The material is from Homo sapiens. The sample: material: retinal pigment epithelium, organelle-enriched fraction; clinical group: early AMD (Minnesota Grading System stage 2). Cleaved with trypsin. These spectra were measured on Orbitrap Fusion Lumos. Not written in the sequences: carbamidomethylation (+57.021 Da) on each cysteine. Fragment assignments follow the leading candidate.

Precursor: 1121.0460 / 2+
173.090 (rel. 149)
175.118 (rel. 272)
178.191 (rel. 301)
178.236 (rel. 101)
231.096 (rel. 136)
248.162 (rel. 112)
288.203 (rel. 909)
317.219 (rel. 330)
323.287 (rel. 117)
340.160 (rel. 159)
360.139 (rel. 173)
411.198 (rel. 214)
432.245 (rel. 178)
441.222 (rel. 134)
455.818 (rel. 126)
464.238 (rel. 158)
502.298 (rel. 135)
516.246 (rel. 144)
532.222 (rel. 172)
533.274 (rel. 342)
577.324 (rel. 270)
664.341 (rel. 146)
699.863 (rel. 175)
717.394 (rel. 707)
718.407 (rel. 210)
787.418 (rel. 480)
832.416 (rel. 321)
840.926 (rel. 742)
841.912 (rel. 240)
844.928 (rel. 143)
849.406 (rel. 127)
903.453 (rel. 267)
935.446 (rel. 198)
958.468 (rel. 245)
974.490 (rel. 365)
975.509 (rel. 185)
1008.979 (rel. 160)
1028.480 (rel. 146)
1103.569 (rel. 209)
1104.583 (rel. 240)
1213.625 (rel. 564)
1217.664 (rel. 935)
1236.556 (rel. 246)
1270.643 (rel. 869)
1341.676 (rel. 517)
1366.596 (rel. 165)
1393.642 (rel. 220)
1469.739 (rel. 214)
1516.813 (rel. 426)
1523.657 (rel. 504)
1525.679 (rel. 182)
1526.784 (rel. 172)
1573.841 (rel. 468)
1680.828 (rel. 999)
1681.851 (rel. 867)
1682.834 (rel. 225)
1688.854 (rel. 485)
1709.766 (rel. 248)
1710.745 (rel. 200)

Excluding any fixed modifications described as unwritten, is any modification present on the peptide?
No, nothing to report.

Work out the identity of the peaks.
m/z 175.118: y1+ +R
m/z 288.203: y2+ +L
m/z 502.298: y4+ +VD
m/z 717.394: y7+ +GGT
m/z 832.416: y8+ +D
m/z 903.453: y9+ +A
m/z 974.490: y10+ +A
m/z 1213.625: y13+ +PAA
m/z 1270.643: y14+ +G
m/z 1341.676: y15+ +A
m/z 1469.739: y17+ +GA
m/z 1680.828: y20+ +PGG
m/z 840.926: y20++
m/z 1028.480: b13+
m/z 340.160: PGGGA internal
m/z 411.198: PGGGAA internal

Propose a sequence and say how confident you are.
FGLGGEPGGGAAGPAAAADGGTVDLR, probability 99%